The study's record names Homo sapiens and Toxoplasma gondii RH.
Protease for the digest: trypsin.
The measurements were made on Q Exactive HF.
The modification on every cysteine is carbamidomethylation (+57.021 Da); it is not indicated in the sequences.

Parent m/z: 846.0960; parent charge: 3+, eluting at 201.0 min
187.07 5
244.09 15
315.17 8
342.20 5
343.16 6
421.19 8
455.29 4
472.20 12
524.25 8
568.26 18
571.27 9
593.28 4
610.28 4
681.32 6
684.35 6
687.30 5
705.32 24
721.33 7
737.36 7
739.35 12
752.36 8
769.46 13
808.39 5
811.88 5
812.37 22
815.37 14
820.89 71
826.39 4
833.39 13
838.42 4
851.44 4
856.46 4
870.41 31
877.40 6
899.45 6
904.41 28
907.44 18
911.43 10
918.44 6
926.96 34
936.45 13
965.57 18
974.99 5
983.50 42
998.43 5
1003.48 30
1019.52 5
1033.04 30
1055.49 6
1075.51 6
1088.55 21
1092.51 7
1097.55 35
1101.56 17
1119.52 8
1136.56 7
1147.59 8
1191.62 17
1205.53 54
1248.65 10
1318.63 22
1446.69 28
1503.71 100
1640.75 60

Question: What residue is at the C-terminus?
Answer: Lysine (K)

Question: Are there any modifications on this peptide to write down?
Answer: None to report.

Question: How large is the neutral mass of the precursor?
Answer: The expression (m/z − 1.00728) × 3 evaluates to 2535.266 Da.

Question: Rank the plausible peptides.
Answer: DAGVEVIIVHGGAISDVAQHFCNK
Est. probability: 0.99
Other contenders: n/a

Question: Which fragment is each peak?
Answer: b2 at 187.07 | b3 at 244.09 | a4 at 315.17 | internal EVI at 342.20 | b4 at 343.16 | y3 at 421.19 | internal EVII at 455.29 | b5 at 472.20 | y4 at 568.26 | b6 at 571.27 | b7 at 684.35 | y5 at 705.32 | y14^2 at 752.36 | y15-H2O^2 at 811.88 | y15-NH3^2 at 812.37 | y15^2 at 820.89 | y6 at 833.39 | y16^2 at 870.41 | y7 at 904.41 | y17-NH3^2 at 918.44 | y17^2 at 926.96 | y18-NH3^2 at 974.99 | y18^2 at 983.50 | y8 at 1003.48 | y19^2 at 1033.04 | y20-H2O^2 at 1088.55 | y20^2 at 1097.55 | y10 at 1205.53 | y11 at 1318.63 | y13 at 1446.69 | y14 at 1503.71 | y15 at 1640.75

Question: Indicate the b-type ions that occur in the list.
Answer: b2, b3, b4, b5, b6 and b7.

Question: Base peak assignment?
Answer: The peak at m/z 1503.71 is assigned to y14, which represents the last 14 residues (GGAISDVAQHFCNK), charge 1+.

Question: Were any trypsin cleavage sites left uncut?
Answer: No.